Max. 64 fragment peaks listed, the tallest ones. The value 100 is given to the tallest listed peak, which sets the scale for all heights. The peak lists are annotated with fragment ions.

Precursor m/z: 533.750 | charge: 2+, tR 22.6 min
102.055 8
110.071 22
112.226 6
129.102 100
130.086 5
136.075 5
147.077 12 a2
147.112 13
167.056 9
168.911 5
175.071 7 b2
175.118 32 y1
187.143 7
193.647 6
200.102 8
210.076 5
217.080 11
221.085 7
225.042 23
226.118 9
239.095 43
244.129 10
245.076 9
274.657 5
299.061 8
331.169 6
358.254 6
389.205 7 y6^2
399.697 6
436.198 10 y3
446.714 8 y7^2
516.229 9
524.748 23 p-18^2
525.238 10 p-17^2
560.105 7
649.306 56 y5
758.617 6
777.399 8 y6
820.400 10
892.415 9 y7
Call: SSDKNVC[Carbamidomethyl]TR
Conf.: confident, 99%
Modifications: carbamidomethylation on C7
Chemical formula: C40H71N15O17S
Calculated monoisotopic mass: 1065.4873 Da
Intensity explained: 33%
Cleavages seen: 5 of 8
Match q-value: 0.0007
Observed mass: 1065.485 Da
Residues whose order the peaks leave open: N5-V6, C7-T8

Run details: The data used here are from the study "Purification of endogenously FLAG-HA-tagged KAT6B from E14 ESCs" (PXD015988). The sample material stems from Mus musculus. The sample: strain: E14 embryonic stem cells; material: nuclear extract; genotype: endogenous N-terminal FLAG-HA-tagged Kat6b; treatment: FLAG affinity purification, bait KAT6B; extract: anti-FLAG pull-down eluate, in-gel trypsin digest. Digestion of the proteins employed trypsin. Which instrument and fragmentation? Orbitrap Fusion Lumos and HCD.